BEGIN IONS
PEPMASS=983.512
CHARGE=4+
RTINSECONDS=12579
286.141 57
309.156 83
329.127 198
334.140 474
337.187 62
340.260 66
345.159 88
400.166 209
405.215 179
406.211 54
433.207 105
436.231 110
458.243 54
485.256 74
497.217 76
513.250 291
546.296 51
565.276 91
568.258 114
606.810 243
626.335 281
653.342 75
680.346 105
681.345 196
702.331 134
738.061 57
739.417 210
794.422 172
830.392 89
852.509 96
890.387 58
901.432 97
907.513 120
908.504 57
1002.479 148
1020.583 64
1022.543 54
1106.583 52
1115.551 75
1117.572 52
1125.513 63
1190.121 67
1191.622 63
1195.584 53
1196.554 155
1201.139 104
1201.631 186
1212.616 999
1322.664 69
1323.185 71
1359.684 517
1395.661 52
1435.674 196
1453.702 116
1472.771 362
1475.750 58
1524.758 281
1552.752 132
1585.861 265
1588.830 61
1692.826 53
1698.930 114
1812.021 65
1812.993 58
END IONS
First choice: FADVLGLEEEALGSVPAPAC[Carbamidomethyl]ALLLLFPLTAQHENFR plus a sodium ion in place of a proton (+21.982 Da), site not determined (good, 90%)
Protein: Ubiquitin carboxyl-terminal hydrolase (UCHL1, A0ABI7ZPN9)
Organism: Felis catus
Neutral mass: 3930.019 Da
Matched peaks:
286.141  internal ADV
329.127  internal PAC[Carbamidomethyl]
334.140  b3
337.187  internal PAPA
340.260  internal LLL
345.159  internal C[Carbamidomethyl]AL
400.166  internal APAC[Carbamidomethyl]
405.215  a4
433.207  b4
436.231  y3
458.243  internal C[Carbamidomethyl]ALL
497.217  internal PAPAC[Carbamidomethyl]
513.250  internal PAC[Carbamidomethyl]AL
546.296  b5
565.276  y4
568.258  internal PAPAC[Carbamidomethyl]A
606.810  y10(2+)
626.335  internal PAC[Carbamidomethyl]ALL
680.346  y11(2+)
702.331  y5
830.392  y6
901.432  y7
1002.479  y8
1115.551  y9
1125.513  b10
1195.584  y10-NH3
1196.554  b11
1212.616  y10
1359.684  y11
1435.674  b14-H2O
1453.702  b14
1472.771  y12
1524.758  a15
1552.752  b15
1585.861  y13
1698.930  y14
1812.021  y15

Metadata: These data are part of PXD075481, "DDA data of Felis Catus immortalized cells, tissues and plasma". organism=Felis catus. Sample details: material: brain tissue; health: healthy. The enzyme used for digestion was trypsin. Peptides were fragmented with HCD and the spectra were recorded on Q Exactive HF.